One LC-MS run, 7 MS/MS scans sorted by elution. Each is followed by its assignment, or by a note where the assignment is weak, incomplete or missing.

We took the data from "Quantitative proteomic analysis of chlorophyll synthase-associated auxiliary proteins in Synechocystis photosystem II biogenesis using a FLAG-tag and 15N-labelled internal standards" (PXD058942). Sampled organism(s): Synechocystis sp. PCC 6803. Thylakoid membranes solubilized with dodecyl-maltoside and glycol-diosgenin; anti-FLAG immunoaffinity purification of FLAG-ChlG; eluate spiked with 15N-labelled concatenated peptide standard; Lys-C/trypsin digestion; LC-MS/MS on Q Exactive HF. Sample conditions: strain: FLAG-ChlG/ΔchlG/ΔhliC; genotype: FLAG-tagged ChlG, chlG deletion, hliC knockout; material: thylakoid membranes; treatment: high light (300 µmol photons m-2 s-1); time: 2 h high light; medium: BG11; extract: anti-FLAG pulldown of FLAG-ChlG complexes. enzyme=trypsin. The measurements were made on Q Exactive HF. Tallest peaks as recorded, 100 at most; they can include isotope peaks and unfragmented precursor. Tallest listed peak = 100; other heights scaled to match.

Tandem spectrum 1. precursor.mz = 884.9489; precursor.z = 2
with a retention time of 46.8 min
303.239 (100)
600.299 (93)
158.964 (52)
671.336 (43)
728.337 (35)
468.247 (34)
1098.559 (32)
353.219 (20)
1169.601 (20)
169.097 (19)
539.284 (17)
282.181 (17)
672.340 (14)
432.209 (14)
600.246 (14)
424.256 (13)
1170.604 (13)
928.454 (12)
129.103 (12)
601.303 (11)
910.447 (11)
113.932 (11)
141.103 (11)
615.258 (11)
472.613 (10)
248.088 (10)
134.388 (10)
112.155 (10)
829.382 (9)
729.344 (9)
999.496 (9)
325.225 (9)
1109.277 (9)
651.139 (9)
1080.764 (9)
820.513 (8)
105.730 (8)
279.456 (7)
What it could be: {"KPTC(triox)HITVAVAPALADN": "85%", "other": "15%"}
Intensity explained: 61%
Backbone bonds with an ion: 9 of 16
From protein: Large ribosomal subunit protein uL22 (rplV, P73315)
Protein positions: 105-121
Observed mass: 1767.883 Da
Labelled peaks: 141.103 internal AP-28; 169.097 internal AP; 248.088 y2; 282.181 internal PAL; 353.219 internal APAL; 432.209 y4; 468.247 internal PALAD; 600.246 internal PTC(triox)HI; 600.299 y6; 601.303 y6 isotope; 615.258 b5; 671.336 y7; 672.340 y7 isotope; 728.337 b6; 729.344 b6 isotope; 829.382 b7; 910.447 b8-18; 928.454 b8; 999.496 b9; 1098.559 b10; 1169.601 b11; 1170.604 b11 isotope

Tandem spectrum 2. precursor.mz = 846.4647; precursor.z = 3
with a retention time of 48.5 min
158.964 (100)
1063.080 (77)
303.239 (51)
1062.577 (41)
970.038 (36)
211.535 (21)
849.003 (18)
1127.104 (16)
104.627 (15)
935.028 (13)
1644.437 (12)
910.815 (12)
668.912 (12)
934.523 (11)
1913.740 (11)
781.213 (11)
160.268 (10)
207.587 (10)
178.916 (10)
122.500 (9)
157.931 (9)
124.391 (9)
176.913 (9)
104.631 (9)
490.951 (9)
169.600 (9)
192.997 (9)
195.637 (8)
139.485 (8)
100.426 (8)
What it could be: {"VGGIVATVMPHGVLFRGGDEQKIR selected as M+1": "40%", "other": "60%"}
Observed mass: 2536.372 Da (M+1 peak)
Labelled peaks: 970.038 y17^2; 1062.577 b11

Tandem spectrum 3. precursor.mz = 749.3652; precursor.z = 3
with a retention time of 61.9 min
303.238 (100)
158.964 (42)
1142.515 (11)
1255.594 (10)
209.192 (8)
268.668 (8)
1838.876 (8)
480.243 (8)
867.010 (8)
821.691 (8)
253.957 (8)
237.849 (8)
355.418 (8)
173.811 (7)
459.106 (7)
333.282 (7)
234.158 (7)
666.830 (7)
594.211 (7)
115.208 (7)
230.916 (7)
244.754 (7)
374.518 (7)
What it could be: {"QGFTDAATVVINNDYGVGFEK selected as M+1": "60%", "other": "40%"}
Observed mass: 2245.074 Da (M+1 peak)
Labelled peaks: 480.243 y4; 1142.515 y10; 1255.594 y11

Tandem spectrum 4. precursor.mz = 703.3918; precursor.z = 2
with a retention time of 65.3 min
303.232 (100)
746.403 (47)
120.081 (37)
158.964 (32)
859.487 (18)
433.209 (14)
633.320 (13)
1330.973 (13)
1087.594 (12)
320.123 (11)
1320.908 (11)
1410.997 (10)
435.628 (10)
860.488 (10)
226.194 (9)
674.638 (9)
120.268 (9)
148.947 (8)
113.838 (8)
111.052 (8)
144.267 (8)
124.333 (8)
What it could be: {"LGFDLLLETGAGAK selected as M+1": "90%"}
Intensity explained: 40%
Backbone bonds with an ion: 5 of 13
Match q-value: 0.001
From protein: NAD(P) transhydrogenase subunit alpha (pntA, P73496)
Protein positions: 48-61
Observed mass: 1404.769 Da (M+1 peak)
Labelled peaks: 120.081 imm. F; 320.123 internal GFD; 433.209 b4; 633.320 y7; 746.403 y8; 859.487 y9; 860.488 y9 isotope; 1087.594 y11

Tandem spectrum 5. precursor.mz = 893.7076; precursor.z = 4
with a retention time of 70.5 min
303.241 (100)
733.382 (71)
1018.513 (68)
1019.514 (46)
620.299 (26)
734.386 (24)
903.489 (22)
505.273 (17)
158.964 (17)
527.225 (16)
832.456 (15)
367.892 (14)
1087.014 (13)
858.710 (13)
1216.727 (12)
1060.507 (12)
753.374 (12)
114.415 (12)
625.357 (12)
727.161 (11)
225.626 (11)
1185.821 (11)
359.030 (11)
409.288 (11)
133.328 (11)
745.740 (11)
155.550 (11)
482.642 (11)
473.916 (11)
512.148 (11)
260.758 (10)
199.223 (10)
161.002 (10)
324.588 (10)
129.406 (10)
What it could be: {"EWGATIVGGNIC(cam)KPETLSPALENIDAVIDASTAR selected as M+3": "60%", "other": "40%"}
Observed mass: 3570.801 Da (M+3 peak)
Labelled peaks: 505.273 y5; 527.225 b5-18; 620.299 y6; 733.382 y7; 734.386 y7 isotope; 832.456 y8; 903.489 y9; 1018.513 y10; 1019.514 y10 isotope

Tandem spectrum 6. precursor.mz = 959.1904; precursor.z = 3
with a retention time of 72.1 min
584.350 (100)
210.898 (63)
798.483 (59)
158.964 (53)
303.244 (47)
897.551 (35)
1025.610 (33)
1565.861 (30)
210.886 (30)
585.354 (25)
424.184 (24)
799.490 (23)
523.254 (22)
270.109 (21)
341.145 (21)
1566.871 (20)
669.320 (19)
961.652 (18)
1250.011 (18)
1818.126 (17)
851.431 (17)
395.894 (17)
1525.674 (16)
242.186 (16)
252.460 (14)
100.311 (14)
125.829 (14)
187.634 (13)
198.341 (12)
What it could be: {"ISVNPDGTIEALVPGDATVQVTIPGIAAR selected as M+1": "60%", "other": "40%"}
Observed mass: 2874.549 Da (M+1 peak)
Labelled peaks: 270.109 internal PDG; 341.145 internal PGDA; 584.350 y6; 585.354 y6 isotope; 798.483 y8; 799.490 y8 isotope; 897.551 y9; 1025.610 y10; 1565.861 y16; 1566.871 y16 isotope

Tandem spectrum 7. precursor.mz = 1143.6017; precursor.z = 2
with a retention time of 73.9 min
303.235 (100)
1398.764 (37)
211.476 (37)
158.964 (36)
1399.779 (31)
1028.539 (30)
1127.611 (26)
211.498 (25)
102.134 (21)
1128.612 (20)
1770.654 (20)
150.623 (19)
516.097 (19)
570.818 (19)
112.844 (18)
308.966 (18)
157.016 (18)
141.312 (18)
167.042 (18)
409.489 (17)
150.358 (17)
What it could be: {"TENWLEIGTIVAAQGIQGEVR selected as M+2": "60%", "other": "40%"}
Observed mass: 2285.189 Da (M+2 peak)
Labelled peaks: 1028.539 y10; 1127.611 y11; 1128.612 y11 isotope; 1398.764 y14; 1399.779 y14 isotope